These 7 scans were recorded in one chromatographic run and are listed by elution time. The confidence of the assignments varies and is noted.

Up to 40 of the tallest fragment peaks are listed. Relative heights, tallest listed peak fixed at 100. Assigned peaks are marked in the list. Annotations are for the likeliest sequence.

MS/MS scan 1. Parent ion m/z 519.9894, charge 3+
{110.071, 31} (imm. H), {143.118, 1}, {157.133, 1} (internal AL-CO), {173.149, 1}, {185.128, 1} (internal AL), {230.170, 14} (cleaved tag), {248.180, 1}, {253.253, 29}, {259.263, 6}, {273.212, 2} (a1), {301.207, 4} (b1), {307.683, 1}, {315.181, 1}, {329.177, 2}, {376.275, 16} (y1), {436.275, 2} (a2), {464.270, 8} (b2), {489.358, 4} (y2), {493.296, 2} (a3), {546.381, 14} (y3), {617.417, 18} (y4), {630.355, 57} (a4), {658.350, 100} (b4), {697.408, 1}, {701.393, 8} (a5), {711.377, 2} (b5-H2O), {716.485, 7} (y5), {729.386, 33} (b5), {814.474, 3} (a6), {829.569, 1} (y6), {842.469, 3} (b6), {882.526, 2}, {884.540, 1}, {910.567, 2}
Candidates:
- [TMT6plex]-AYGHALVAGIK[TMT6plex] (99%)
Calculated mass: 1556.9444 Da

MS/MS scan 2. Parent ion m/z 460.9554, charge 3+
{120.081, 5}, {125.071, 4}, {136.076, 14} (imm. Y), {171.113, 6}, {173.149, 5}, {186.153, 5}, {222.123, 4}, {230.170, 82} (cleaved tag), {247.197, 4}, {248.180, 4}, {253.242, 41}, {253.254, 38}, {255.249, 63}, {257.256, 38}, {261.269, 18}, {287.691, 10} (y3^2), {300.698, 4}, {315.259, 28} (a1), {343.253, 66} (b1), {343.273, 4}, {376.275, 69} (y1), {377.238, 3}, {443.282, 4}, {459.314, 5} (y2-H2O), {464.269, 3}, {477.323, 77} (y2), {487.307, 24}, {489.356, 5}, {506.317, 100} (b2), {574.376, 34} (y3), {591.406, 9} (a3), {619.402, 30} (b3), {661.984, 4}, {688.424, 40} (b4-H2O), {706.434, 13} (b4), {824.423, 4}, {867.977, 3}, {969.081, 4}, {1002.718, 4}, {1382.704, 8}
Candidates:
- [TMT6plex]-IYLSTPTK[TMT6plex] (99%)
Calculated mass: 1379.8430 Da

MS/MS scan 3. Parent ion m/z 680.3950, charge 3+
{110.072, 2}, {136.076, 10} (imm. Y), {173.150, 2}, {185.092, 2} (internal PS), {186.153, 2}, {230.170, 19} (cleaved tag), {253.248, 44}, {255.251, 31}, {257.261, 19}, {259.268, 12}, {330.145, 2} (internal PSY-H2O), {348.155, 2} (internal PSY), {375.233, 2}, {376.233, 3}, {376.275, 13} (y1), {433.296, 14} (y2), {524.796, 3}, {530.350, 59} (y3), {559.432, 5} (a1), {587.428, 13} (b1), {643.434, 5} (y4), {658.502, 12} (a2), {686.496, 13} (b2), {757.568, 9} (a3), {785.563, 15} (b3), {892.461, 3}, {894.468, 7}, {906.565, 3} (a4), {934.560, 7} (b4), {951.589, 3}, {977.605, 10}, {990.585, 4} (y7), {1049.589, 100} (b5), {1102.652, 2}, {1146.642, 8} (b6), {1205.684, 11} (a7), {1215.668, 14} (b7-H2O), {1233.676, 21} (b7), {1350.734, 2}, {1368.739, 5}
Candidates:
- [+229.1629]-K[+229.1629]VVC[+45.9877]DPSYLPGK[+229.1629] (90%)

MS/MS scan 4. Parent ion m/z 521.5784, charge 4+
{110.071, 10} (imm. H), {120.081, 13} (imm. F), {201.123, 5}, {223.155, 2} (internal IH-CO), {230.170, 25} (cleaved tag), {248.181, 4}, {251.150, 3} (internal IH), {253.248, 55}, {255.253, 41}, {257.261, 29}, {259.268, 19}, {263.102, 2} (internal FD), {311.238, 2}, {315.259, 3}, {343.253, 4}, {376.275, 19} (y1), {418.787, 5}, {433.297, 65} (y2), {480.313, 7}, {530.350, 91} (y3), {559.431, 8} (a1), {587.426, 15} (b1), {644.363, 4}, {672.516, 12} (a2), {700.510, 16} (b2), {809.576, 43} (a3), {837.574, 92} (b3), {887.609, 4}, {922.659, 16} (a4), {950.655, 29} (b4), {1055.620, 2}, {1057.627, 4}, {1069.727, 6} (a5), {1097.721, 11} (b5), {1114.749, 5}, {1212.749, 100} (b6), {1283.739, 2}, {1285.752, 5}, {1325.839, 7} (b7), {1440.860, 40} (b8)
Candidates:
- [TMT6plex]-K[TMT6plex]IHLFDIDIPGK[TMT6plex] (99%)
Calculated mass: 2082.2810 Da

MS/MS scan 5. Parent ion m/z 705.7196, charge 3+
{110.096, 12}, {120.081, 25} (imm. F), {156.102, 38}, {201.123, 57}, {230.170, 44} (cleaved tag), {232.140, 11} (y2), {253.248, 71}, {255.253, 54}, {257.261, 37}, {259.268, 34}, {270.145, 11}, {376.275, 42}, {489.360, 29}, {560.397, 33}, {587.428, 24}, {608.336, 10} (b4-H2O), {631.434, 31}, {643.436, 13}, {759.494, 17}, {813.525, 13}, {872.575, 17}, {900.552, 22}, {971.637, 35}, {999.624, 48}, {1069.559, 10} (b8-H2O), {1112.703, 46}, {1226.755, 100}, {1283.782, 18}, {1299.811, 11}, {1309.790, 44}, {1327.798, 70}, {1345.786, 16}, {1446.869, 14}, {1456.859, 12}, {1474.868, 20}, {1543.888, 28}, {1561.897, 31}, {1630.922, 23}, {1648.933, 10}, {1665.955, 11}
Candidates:
- [TMT6plex]-AHTSVFNTLLQVLDDGR (60%)
- none of these (40%)

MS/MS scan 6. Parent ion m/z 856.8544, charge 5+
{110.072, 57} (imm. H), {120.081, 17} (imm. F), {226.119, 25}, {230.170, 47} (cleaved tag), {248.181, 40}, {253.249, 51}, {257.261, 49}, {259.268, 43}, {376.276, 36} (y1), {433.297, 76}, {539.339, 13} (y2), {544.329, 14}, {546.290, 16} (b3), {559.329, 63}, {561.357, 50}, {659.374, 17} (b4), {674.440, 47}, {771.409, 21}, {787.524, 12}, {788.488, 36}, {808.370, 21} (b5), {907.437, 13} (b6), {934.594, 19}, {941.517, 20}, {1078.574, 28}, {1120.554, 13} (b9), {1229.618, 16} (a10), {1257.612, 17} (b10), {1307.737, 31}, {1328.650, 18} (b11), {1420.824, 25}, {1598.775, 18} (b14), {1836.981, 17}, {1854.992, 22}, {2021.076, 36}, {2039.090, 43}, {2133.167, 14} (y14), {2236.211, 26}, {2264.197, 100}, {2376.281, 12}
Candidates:
- [+229.1629]-MANLC[+45.9877]VVGGHAVNGVAEIHSEIVK[+229.1629]DDVFNAFYK[+229.1629] (90%)

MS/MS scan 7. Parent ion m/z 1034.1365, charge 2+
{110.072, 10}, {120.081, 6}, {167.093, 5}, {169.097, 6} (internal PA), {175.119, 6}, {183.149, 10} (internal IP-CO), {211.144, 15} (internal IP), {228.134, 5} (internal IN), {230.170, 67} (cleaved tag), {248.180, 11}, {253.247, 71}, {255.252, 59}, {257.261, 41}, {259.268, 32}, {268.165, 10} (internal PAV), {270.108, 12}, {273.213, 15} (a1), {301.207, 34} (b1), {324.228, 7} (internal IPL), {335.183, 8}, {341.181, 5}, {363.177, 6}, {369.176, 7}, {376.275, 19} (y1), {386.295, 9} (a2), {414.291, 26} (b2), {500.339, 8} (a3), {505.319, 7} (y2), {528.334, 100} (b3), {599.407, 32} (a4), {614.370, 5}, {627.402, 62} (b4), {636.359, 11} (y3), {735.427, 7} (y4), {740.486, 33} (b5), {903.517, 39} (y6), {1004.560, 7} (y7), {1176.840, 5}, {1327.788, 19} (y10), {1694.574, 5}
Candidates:
- [TMT6plex]-AINVIPLLTPAVMEK[TMT6plex] (99%)
Calculated mass: 2066.2579 Da

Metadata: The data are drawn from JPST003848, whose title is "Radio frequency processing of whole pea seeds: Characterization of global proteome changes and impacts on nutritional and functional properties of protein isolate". Organism of origin: Lathyrus oleraceus subsp. oleraceus. The sample: material: seed protein isolate. The digestion used trypsin. MS/MS acquired on Q Exactive.